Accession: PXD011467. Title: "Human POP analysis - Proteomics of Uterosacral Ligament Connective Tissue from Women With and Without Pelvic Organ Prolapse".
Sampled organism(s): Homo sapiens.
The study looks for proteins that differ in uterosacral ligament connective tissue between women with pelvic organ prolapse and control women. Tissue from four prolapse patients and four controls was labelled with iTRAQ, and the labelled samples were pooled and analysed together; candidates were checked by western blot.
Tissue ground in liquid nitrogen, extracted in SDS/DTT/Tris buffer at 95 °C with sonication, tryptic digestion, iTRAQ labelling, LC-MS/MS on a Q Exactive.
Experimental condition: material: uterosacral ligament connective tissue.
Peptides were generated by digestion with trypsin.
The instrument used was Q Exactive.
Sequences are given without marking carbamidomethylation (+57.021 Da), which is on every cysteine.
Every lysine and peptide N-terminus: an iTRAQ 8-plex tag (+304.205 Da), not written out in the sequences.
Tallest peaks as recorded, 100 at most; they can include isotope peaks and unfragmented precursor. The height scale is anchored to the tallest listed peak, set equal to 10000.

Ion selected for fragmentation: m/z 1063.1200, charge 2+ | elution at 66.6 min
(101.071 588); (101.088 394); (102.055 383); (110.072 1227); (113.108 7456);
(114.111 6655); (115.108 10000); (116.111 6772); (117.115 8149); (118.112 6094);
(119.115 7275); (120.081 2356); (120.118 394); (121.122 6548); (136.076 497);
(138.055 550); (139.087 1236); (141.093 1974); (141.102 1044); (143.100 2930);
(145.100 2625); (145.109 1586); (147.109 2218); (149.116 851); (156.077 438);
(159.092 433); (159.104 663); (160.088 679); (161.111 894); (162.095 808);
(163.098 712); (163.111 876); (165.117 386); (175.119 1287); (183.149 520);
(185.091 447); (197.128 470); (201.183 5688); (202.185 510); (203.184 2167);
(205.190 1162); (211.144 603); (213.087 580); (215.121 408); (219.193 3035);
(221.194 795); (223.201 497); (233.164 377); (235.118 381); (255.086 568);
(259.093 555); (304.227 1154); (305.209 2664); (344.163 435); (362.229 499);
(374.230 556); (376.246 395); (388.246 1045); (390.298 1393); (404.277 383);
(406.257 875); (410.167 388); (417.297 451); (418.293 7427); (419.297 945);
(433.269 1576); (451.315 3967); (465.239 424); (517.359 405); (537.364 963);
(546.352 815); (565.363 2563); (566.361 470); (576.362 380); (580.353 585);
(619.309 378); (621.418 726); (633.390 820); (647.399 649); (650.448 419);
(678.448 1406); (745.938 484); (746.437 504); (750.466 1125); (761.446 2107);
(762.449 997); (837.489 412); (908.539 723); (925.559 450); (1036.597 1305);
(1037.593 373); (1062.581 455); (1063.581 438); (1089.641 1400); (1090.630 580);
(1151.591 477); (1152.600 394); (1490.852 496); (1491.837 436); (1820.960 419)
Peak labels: immonium Q at 101.07 | immonium E at 102.06 | reporter ion at 113.11 | reporter ion at 114.11 | reporter ion at 115.11 | reporter ion at 116.11 | reporter ion at 117.12 | reporter ion at 118.11 | reporter ion at 119.12 | reporter ion at 120.12 | reporter ion at 121.12 | intact tag at 305.21 | a1 at 390.30 | b1 at 418.29 | b1+i at 419.30 | y1 at 451.32 | a2 at 537.36 | b2 at 565.36 | b2+i at 566.36 | y2 at 580.35 | a3 at 650.45 | b3 at 678.45 | y4 at 750.47 | b5 at 908.54 | b6 at 1036.60 | b6+i at 1037.59 | y7 at 1089.64
ID: IFLTEQPLEGLEK (confidence 99%)
Formula: C84[13C]14H161N21[15N]2O28; Precursor error: -1.8 ppm; Intensity explained: 57%; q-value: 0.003